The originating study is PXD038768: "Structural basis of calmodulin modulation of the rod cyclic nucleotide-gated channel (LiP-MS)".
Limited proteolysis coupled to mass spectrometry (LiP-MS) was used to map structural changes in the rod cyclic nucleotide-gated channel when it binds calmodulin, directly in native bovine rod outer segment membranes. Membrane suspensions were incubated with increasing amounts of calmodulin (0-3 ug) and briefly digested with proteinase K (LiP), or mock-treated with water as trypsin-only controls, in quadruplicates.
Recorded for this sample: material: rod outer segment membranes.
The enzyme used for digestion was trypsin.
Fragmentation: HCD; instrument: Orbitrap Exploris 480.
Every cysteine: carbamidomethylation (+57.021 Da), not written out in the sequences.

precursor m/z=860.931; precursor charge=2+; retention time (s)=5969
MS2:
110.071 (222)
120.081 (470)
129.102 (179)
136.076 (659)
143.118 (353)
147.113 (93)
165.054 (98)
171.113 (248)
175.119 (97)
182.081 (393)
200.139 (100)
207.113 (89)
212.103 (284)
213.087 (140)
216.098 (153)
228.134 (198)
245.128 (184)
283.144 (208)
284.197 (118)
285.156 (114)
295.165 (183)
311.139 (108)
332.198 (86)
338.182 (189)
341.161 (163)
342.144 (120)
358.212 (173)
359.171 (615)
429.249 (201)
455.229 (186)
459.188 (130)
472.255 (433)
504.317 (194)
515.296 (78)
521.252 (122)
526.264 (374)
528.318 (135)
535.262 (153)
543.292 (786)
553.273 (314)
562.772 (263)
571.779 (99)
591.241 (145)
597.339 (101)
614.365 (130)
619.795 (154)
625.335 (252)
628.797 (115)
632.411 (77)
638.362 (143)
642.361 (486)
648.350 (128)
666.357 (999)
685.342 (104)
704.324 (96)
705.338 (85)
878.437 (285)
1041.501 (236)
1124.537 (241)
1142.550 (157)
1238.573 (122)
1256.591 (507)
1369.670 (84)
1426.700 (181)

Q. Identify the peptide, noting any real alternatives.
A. SIHSQLPDYTNIGLY (prob. 0.99)

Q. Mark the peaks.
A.
110.071: immonium H
136.076: immonium Y
143.118: internal IG-CO
171.113: internal IG
182.081: y1
200.139: internal NI-CO
213.087: internal PD
216.098: internal SQ
228.134: internal NI
284.197: internal IGL
285.156: internal NIG
295.165: y2
338.182: b3
521.252: b9(2+)
535.262: b5-H2O
553.273: b5
562.772: b10-H2O(2+)
571.779: b10(2+)
591.241: internal PDYTN
619.795: b11-H2O(2+)
628.797: b11(2+)
638.362: a6
648.350: b6-H2O
666.357: b6
685.342: b12(2+)
704.324: internal PDYTNI
705.338: b13-NH3(2+)
878.437: b8
1041.501: b9
1124.537: b10-H2O
1142.550: b10
1238.573: b11-H2O
1256.591: b11
1369.670: b12
1426.700: b13